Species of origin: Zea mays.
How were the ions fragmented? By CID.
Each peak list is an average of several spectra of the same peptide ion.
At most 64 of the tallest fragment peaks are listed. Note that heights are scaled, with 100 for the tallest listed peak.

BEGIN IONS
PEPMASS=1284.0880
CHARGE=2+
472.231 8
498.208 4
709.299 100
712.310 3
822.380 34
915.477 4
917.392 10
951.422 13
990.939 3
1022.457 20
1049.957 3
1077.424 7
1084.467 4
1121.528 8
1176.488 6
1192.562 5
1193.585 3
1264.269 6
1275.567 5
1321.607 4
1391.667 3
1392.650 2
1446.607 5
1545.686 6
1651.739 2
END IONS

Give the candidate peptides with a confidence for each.
DITAADC(cam)GLC(cam)VAQAVAELPNYC(cam)R, secure

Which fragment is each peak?
709.299 is y5; 822.380 is y6; 1022.457 is y8; 951.422 is y7; 917.392 is b9; 472.231 is b5; 1121.528 is y9; 1077.424 is b10; 1176.488 is b11; 1545.686 is b15; 1446.607 is b14; 1275.567 is precursor-NH3²⁺; 1192.562 is y10; 498.208 is y3; 1391.667 is y12; 1193.585 is y10 isotope; 990.939 is y17²⁺; 1392.650 is y12 isotope